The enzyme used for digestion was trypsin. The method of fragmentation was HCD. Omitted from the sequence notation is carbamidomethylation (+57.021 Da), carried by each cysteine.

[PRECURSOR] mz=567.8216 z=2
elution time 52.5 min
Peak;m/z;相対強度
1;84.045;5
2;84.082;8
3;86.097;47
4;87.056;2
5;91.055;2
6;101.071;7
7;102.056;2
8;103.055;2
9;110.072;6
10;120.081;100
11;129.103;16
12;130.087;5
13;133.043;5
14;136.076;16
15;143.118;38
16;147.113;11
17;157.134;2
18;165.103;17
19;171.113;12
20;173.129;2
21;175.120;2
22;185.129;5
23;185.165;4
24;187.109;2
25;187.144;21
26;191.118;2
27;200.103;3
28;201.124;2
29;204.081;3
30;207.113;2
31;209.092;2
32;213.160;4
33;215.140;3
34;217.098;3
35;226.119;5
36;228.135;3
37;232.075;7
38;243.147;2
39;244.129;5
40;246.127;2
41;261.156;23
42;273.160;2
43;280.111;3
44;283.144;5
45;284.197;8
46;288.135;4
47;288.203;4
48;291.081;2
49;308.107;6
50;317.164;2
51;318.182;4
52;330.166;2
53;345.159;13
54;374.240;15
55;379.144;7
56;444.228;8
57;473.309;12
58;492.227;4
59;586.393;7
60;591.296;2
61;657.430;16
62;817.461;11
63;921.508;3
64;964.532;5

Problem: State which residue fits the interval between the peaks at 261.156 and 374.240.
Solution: Spacing 113.084 -> leucine or isoleucine (L/I), residue mass 113.084.

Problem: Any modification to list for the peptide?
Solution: No reportable modification.

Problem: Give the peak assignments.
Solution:
y1+ 147.113
y2+ 261.156
y3+ 374.240
y4+ 473.309
y5+ 586.393
y6+ 657.430
y7+ 817.461
y8+ 964.532
b2+ 171.113
b3+ 318.182
y1-H2O+ 129.103
y1-NH3+ 130.087
y2-H2O+ 243.147
y2-NH3+ 244.129
a2+ 143.118
int AI-CO 157.134
int AI 185.129
int IV-CO 185.165
int CA-CO 204.081
int IV 213.160
int IN 228.135
int CA 232.075
int FC-CO 280.111
int AIV 284.197
int FC 308.107
int CAI 345.159
int FCA 379.144
int CAIV 444.228
int LFCA 492.227
imm K-NH3 84.082
imm L/I 86.097
imm N 87.056
imm F 120.081
imm C(cam) 133.043

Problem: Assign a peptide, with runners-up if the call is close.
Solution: GLFCAIVINK, 99%

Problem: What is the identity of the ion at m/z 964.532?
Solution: It is y8+ at m/z 964.532: the last 8 residues (FCAIVINK), charge 1+.

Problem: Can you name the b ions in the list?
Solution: b2 and b3.

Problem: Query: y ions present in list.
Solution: y1, y2, y3, y4, y5, y6, y7 and y8.

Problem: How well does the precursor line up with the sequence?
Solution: By calculation the m/z is 567.8206, which means an error of +1.7 ppm.